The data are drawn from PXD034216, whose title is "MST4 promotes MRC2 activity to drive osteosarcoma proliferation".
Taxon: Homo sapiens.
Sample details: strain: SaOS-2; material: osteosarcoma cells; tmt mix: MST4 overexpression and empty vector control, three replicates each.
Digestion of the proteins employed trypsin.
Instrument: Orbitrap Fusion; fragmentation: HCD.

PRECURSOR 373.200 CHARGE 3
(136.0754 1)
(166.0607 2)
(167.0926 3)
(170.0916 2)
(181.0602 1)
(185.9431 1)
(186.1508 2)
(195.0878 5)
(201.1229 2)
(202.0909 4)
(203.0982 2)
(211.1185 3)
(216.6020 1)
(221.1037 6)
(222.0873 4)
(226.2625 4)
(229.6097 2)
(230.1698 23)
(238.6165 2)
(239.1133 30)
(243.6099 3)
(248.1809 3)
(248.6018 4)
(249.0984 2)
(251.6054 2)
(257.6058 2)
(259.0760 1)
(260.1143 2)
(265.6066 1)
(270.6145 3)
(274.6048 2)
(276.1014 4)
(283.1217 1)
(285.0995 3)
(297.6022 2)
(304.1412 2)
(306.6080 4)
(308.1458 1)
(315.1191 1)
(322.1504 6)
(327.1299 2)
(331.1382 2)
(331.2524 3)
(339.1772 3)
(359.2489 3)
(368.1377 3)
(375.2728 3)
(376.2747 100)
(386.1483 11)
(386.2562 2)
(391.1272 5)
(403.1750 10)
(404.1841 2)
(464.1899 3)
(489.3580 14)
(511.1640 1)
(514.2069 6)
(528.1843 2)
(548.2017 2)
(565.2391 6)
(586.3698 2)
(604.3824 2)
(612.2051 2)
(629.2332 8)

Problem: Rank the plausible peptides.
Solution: THM[Oxidation]QDLK[TMT6plex]
Assignment confidence: 0.98
Other candidates: none

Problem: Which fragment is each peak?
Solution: 211.1185 is a2+, 221.1037 is b2-H2O+, 230.1698 is whole tag, 239.1133 is b2+, 248.6018 is b4-H2O++, 257.6058 is b4++, 276.1014 is internal-M[Oxidation]Q, 285.0995 is internal-HM[Oxidation], 306.6080 is b5-NH3++, 315.1191 is b5++, 322.1504 is b3-CH4SO+, 359.2489 is y1-NH3+, 368.1377 is b3-H2O+, 376.2747 is y1+, 386.1483 is b3+, 391.1272 is internal-M[Oxidation]QD, 489.3580 is y2+, 514.2069 is b4+, 528.1843 is internal-HM[Oxidation]QD, 565.2391 is b5-CH4SO+, 586.3698 is y3-H2O+, 604.3824 is y3+, 612.2051 is b5-NH3+, 629.2332 is b5+

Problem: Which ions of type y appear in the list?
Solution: y1, y2 and y3.

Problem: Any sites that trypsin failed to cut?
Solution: No missed sites.